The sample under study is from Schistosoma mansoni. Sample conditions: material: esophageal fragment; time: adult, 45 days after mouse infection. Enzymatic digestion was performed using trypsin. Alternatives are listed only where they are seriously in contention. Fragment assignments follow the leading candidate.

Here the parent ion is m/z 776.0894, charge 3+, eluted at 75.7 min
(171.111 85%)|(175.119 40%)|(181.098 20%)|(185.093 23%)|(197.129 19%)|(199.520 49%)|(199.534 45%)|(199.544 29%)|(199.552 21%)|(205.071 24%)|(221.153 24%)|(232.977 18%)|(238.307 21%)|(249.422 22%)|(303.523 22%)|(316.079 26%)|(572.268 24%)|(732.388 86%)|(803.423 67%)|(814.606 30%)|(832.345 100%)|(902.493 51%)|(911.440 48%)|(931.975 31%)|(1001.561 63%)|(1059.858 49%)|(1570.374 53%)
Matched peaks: 732.388 -> y6, 803.423 -> y7, 902.493 -> y8, 1001.561 -> y9, 171.111 -> b2, 572.268 -> b6, 911.440 -> b9
ID: AVETGNPELITTVVVALQEQSK - fairly high
Modified residues: none; Error: +1.6 ppm; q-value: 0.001; Neutral mass: 2325.246 Da